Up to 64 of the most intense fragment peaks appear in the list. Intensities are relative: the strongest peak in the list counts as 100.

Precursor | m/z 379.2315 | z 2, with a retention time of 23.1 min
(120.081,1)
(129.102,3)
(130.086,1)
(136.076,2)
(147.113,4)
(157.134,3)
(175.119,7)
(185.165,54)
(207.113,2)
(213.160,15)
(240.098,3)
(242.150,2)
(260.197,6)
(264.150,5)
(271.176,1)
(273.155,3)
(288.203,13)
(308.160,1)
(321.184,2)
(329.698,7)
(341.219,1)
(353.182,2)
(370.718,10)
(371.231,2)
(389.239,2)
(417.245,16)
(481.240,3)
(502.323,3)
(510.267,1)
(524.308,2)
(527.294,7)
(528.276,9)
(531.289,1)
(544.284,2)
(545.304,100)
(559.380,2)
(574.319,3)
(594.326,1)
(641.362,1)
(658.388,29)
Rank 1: VLQELR [98%]
Formula: C33H60N10O10 | Measured neutral mass: 756.448 Da | Order taken from the database: none
Assigned peaks: [(175.119, "y1"), (185.165, "a2"), (213.160, "b2"), (242.150, "internal-LQ"), (264.150, "y4-H2O²⁺"), (271.176, "y2-NH3"), (273.155, "y4²⁺"), (288.203, "y2"), (321.184, "y5-NH3²⁺"), (329.698, "y5²⁺"), (341.219, "b3"), (370.718, "precursor-NH3²⁺"), (417.245, "y3"), (527.294, "y4-H2O"), (528.276, "y4-NH3"), (545.304, "y4"), (641.362, "y5-NH3"), (658.388, "y5")]

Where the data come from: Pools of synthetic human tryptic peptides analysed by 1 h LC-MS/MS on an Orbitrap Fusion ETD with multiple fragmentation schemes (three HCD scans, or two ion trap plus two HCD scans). MS/MS fragmentation: HCD. Sample: chemically synthesised peptides.